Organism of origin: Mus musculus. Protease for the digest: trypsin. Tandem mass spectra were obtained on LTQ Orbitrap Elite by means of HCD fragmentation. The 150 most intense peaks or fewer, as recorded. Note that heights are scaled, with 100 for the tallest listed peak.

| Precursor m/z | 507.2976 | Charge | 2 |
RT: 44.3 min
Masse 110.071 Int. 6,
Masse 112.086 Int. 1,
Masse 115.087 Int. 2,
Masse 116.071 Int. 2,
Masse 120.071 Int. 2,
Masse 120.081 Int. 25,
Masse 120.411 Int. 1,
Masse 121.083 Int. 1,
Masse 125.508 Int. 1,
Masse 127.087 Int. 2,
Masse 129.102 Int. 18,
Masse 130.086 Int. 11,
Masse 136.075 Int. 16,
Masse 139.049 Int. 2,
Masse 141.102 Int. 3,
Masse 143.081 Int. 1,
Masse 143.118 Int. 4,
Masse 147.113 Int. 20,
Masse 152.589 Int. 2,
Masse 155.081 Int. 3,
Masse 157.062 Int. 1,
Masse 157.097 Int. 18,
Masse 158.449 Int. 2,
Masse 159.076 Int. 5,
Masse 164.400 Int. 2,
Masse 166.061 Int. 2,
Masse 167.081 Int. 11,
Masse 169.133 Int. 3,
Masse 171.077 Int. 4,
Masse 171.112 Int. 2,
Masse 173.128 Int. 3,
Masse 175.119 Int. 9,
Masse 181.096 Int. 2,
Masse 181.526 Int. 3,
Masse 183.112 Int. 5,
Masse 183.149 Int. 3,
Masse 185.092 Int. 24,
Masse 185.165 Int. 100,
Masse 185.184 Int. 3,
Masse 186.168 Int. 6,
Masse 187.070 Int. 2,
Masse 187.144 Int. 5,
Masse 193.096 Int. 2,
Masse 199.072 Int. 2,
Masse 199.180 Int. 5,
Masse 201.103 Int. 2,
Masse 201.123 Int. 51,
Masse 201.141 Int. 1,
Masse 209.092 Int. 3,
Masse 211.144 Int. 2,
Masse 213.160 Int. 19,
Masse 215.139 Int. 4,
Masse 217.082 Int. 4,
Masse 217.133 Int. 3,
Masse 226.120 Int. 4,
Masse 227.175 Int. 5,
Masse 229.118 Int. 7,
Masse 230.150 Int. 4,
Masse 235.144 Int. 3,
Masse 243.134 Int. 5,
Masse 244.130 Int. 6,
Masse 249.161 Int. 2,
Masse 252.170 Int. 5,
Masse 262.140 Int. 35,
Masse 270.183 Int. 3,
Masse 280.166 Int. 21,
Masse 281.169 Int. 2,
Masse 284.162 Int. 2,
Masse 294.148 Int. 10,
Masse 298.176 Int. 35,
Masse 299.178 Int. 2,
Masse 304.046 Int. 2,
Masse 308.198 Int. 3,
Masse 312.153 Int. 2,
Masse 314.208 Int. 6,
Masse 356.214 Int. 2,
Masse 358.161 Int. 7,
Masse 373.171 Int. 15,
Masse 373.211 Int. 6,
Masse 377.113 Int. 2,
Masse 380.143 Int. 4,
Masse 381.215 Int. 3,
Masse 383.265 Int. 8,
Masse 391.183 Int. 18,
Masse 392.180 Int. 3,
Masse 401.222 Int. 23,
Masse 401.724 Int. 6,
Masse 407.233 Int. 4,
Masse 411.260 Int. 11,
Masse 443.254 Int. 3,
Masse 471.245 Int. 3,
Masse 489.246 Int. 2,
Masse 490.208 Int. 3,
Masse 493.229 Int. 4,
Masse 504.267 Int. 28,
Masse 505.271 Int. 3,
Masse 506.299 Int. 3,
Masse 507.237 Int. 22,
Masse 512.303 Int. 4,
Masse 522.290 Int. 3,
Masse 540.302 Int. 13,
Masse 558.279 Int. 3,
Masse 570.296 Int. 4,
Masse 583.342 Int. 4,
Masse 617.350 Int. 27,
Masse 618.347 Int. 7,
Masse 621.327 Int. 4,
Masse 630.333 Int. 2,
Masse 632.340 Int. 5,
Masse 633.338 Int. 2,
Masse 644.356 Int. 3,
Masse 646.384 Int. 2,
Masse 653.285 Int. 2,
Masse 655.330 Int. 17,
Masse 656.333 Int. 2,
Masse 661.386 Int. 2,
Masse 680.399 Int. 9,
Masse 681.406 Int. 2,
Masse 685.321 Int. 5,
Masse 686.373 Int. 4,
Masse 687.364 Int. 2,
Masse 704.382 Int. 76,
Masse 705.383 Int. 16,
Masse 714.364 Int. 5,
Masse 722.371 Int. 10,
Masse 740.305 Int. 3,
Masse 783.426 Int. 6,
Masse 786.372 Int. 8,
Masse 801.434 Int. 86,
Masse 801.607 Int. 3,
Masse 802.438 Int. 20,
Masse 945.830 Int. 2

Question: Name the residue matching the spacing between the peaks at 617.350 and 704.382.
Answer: gap=87.032; residue=serine (S); residue mass=87.032

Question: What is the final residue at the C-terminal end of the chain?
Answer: Lysine, i.e. K.

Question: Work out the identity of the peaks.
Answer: 129.102: y1-H2O | 130.086: y1-NH3 | 147.113: y1 | 157.097: internal-PS-CO | 167.081: internal-PS-H2O | 173.128: internal-SL-CO | 183.112: internal-SL-H2O | 185.092: internal-PS | 185.165: a2 | 186.168: a2 isotope | 199.180: internal-LL-CO | 201.123: internal-SL | 213.160: b2 | 215.139: internal-LE-CO | 227.175: internal-LL | 243.134: internal-LE | 244.130: y2-H2O | 262.140: y2 | 280.166: internal-PSL-H2O | 281.169: internal-PSL-H2O isotope | 284.162: internal-VPS | 298.176: internal-PSL | 299.178: internal-PSL isotope | 314.208: internal-SLL | 358.161: internal-LED | 373.171: y3-H2O | 391.183: y3 | 401.222: y7++ | 401.724: y7++ isotope | 411.260: internal-PSLL | 471.245: internal-LLED | 504.267: y4 | 505.271: y4 isotope | 540.302: internal-PSLLE | 617.350: y5 | 655.330: internal-PSLLED | 656.333: internal-PSLLED isotope | 686.373: y6-H2O | 704.382: y6 | 705.383: y6 isotope | 783.426: y7-H2O | 801.434: y7 | 802.438: y7 isotope

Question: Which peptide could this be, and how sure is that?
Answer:
  LVPSLLEDK [99%]